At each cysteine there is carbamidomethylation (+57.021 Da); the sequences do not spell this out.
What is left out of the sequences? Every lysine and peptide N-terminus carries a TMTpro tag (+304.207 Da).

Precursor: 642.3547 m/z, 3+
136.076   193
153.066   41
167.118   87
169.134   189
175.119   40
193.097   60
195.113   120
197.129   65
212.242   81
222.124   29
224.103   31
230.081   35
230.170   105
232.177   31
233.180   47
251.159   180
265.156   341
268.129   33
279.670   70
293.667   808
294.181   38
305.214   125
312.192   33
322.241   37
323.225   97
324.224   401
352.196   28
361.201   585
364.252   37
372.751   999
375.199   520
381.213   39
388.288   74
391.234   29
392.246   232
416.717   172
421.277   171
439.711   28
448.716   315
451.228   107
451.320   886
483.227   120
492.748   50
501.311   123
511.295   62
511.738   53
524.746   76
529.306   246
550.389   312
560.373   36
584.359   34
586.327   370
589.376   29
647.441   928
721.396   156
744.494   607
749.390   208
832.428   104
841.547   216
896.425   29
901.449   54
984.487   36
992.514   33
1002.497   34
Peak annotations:
- y1 +K, 451.320
- y2 +V, 550.389
- y3 +P, 647.441
- y3++, 324.224
- y4 +P, 744.494
- y4++, 372.751
- y5 +P, 841.547
- y5++, 421.277
- b1 +S, 392.246
- b2 +H, 529.306
- b2++, 265.156
- b3 +G, 586.327
- b3++, 293.667
- b4 +Y, 749.390
- b4++, 375.199
- b5 +M[+15.9949], 896.425
- b5++, 448.716
- b2-H2O, 511.295
- b5-CH4SO, 832.428
- b5-H2O++, 439.711
- b6-H2O++, 483.227
- a1, 364.252
- a2, 501.311
- a4, 721.396
- internal-PP-CO, 167.118
- internal-PV-CO, 169.134
- internal-PP, 195.113
- internal-PV, 197.129
- internal-PPV, 294.181
- internal-PPPV, 391.234
- imm(Y), 136.076
- tag ion, 305.214
Assignment: SHGYM[+15.9949]STPPPVK
Confidence: confident
PTMs: oxidation on M5; Elemental formula: C74[13C]14H139N17[15N]4O24S; Precursor mass error: +2.5 ppm; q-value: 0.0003; Protein's organism: Mus musculus; Observed mass: 1924.042 Da; Residues whose order the peaks leave open: S6-T7

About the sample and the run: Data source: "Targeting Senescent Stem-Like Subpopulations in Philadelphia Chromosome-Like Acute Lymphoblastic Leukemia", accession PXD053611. Biological source: Mus musculus. Recorded for this sample: run type: fraction series; material: leukemia cells from xenograft; health: CRLF2-rearranged Ph-like B-cell acute lymphoblastic leukemia; treatment: ruxolitinib in vivo; extract: TiO2 phosphopeptide enrichment; mixed channels: ruxolitinib 0, 3, 7, 28, 56 days in two xenograft models; fraction: 20. The enzyme used for digestion was trypsin. Mass spectrometer Q Exactive HF, fragmentation HCD.